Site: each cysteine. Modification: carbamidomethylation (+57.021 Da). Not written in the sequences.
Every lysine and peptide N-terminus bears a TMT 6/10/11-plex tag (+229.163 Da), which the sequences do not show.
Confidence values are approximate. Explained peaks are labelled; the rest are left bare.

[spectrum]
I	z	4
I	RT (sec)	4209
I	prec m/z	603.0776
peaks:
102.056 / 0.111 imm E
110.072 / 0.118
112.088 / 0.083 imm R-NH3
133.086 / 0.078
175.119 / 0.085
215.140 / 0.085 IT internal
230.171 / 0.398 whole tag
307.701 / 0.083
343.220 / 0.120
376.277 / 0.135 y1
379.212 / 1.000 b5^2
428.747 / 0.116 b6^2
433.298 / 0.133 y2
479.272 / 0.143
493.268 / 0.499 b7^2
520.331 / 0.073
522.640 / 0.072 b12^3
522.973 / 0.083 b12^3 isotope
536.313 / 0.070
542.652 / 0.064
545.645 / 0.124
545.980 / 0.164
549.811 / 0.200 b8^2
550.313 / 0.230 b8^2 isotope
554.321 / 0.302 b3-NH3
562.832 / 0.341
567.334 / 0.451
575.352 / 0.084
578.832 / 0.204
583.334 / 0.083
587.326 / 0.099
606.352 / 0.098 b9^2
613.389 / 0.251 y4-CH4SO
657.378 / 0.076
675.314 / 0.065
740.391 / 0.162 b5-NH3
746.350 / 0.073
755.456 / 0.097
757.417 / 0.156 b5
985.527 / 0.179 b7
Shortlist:
1) RANADVEIITPRS(+79.97)PM(+15.99)GK (70%)
2) RANADVEIIT(+79.97)PRSPM(+15.99)GK (30%)
The site of the modification is ambiguous.
Organism: Mus musculus
Measured neutral mass: 2408.281 Da

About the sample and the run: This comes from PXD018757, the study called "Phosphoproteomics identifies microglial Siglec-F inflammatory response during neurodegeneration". Sample species: Mus musculus. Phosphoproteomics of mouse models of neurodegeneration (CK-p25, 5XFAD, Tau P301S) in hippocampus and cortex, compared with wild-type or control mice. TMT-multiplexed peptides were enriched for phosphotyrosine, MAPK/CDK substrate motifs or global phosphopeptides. Urea lysis, trypsin digestion, TMT 6/10-plex labelling, pTyr IP plus IMAC, pSer/pThr motif IP, high-pH fractionation, Fe-NTA; nanoLC-MS/MS on Q Exactive Plus/HF-X Orbitrap, HCD. Sample conditions: method: TMT labelled, phosphopeptide enrichment, LC-MS/MS. Cleavage enzyme: trypsin. Fragmentation technique: HCD.